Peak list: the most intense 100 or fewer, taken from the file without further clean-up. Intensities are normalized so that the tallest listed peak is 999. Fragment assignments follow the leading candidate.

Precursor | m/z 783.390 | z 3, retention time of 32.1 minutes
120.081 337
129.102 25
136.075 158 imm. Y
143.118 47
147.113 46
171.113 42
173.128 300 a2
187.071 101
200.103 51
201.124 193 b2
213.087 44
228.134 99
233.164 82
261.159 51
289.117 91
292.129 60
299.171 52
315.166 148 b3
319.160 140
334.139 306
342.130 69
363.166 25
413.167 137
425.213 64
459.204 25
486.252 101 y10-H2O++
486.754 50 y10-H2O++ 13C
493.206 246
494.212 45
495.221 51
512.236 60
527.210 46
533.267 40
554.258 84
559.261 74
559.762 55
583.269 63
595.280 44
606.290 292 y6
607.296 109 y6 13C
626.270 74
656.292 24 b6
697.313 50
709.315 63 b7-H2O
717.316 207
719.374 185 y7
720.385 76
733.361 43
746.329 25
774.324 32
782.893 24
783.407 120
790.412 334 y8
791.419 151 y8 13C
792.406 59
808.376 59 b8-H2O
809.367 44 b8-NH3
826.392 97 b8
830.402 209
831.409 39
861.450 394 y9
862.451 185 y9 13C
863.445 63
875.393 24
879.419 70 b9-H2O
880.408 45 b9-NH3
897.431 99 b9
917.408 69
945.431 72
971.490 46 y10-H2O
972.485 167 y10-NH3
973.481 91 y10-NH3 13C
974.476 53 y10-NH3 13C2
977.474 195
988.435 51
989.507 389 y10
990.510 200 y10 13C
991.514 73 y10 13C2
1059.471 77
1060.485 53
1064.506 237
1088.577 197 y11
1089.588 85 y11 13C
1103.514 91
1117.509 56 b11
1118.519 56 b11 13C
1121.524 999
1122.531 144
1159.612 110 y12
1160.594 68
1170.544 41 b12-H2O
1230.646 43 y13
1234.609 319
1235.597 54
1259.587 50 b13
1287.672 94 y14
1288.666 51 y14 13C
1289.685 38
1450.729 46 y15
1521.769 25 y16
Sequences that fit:
  SINPDEAVAYGAAVQAAILSGDKS as its M+1 isotope (0.90)
Elemental formula: C101H163N27O37
Share of listed intensity explained: 44%
Species: Homo sapiens
Neutral mass: 2347.148 Da (M+1 peak)
Order taken from the database: S1-I2, P4-E6, A7-V8, L19-S24

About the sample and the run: Source organism: Homo sapiens. Sample conditions: run type: fraction series; strain: HEK293; material: cells; fraction: 05. MS2 fragmentation method: HCD.